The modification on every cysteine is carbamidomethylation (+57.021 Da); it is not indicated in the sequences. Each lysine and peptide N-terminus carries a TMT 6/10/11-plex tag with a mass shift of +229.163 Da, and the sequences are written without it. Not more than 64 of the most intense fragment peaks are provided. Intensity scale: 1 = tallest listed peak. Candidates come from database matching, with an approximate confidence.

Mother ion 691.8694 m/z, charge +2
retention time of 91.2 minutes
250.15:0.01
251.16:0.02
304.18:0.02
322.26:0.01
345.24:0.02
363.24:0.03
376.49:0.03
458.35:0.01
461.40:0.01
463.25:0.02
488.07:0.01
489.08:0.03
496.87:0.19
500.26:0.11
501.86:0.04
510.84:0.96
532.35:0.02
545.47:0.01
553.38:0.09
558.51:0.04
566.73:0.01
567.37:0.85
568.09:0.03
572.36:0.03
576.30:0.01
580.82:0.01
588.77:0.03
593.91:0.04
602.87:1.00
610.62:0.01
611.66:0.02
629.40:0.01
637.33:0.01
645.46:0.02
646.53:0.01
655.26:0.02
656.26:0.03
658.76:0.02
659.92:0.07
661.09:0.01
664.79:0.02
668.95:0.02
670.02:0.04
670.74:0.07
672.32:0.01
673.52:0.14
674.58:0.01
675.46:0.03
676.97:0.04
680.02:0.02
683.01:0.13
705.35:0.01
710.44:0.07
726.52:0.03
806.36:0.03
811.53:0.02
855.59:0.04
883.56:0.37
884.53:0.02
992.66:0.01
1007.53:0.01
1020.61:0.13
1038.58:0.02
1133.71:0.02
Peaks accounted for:
m/z 363.24: y(3)
m/z 500.26: y(4)
m/z 510.84: b(7)++ or y(9)-H2O++
m/z 567.37: b(8)++
m/z 572.36: b(3)
m/z 602.87: b(9)++
m/z 655.26: b(4)-H2O
m/z 656.26: b(4)-NH3
m/z 673.52: b(4)
m/z 674.58: b(4) isotope
m/z 683.01: p-H2O++
m/z 710.44: y(6)
m/z 855.59: a(6)
m/z 883.56: b(6)
m/z 884.53: b(6) isotope
m/z 1020.61: b(7)
Rank 1: DLNTPLHLAC
Posterior probability: 0.99
Could also be: -
Calculated mass: 1381.7227 Da
Backbone bonds with an ion: 6 of 9
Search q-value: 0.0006

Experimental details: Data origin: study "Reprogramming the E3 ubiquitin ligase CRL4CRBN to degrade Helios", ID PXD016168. The sample was taken from Homo sapiens. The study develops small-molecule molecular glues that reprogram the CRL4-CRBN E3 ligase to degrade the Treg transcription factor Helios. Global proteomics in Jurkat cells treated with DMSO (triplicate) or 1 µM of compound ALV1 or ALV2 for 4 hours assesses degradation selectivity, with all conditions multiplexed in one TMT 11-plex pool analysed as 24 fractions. The sample: run type: fraction series; strain: Jurkat; material: cells; health: T-cell acute lymphoblastic leukemia cell line; time: 4 hours; tmt channels: vehicle (DMSO) x3, ALV1 1 µM, ALV2 1 µM; fraction: 8. For digestion, trypsin was used. Peptides were fragmented with CID and the spectra were recorded on Orbitrap Fusion Lumos. Fragment masses are of low resolution, good to about 0.5 m/z.